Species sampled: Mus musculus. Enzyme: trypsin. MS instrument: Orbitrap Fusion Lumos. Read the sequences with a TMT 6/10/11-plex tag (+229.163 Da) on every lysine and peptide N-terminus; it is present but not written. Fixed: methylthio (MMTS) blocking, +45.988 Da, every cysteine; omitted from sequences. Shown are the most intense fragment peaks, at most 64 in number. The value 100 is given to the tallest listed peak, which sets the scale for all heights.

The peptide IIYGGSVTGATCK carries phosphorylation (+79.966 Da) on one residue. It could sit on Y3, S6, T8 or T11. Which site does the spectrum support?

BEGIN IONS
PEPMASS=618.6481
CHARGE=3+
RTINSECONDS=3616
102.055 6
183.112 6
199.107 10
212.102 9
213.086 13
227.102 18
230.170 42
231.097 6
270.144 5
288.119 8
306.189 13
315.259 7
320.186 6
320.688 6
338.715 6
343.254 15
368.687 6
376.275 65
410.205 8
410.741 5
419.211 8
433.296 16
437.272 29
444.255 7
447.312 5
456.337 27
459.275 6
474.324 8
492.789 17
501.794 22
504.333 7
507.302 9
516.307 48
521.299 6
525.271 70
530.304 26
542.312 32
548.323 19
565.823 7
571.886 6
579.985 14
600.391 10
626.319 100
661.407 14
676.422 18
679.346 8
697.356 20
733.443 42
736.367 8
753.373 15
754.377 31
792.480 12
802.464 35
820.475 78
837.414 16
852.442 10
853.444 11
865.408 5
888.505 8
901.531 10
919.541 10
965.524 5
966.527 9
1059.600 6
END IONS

Checked against b6 at 820.475 and b7 at 919.541: T8 fits, no fit for S6. The fragment evidence, y3 at 626.319, y4 at 697.356 and y5 at 754.377, agrees with T8 but not with T11. Take b4 at 676.422, b5 at 733.443 and b6 at 820.475: this evidence fits T8 and not Y3. Assigned site T8: IIYGGSVT(+79.97)GATCK.

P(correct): 99%
Labelled peaks:
y1 376.275
y2 525.271
y3 626.319
y4 697.356
y5 754.377
b1 343.254
b2 456.337
b4 676.422
b5 733.443
b6 820.475
b7 919.541
y4-H2O 679.346
y5-H2O 736.367
y5-H2O^2 368.687
y6-H3PO4 837.414
y6-H3PO4^2 419.211
b6-H2O 802.464
b7-H2O 901.531
b9-H3PO4 1059.600
a1 315.259
a6 792.480
intact tag 230.170